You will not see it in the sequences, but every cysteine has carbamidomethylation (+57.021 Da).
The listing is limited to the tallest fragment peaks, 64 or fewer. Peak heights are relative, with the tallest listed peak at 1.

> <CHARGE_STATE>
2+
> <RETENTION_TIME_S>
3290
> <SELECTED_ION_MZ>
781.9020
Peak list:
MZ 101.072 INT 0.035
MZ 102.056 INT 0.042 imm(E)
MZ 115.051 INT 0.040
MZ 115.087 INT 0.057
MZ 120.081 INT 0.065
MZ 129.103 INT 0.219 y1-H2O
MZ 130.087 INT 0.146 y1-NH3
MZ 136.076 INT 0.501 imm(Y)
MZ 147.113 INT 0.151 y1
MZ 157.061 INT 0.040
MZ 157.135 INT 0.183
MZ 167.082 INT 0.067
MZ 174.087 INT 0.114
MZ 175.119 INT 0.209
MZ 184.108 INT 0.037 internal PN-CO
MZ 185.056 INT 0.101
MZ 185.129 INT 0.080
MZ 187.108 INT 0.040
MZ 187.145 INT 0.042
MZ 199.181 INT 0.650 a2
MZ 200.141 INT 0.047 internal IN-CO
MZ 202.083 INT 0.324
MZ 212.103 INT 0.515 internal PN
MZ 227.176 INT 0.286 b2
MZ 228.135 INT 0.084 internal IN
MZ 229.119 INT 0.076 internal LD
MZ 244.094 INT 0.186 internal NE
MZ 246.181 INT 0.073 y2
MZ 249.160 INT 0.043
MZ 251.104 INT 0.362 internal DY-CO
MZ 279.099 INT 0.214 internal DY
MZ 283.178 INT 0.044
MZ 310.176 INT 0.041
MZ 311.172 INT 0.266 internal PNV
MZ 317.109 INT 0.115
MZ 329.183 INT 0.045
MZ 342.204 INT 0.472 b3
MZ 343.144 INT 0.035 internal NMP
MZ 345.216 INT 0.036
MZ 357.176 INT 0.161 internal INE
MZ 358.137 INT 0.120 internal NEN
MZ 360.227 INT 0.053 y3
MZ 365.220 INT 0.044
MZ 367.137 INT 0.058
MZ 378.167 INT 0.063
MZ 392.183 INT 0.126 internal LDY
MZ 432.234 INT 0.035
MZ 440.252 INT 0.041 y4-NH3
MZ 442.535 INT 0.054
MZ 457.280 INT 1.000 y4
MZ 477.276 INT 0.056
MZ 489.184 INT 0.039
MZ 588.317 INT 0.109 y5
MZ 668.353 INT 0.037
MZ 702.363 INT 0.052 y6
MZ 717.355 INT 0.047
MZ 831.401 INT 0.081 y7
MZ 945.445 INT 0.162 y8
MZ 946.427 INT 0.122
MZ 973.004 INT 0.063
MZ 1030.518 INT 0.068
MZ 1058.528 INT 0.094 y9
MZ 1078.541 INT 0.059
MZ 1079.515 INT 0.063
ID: LLDYINENMPNVK
Certainty: 0.99
Other contenders: n/a
Chemical formula: C69H111N17O22S | Calculated mass: 1561.7810 Da | Precursor error: +5.4 ppm | Intensity explained: 72% | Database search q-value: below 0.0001 | Precursor neutral mass: 1561.789 Da

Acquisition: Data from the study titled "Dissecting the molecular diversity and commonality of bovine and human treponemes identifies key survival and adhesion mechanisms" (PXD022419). The enzyme used for digestion was trypsin. Instrument of acquisition: Q Exactive.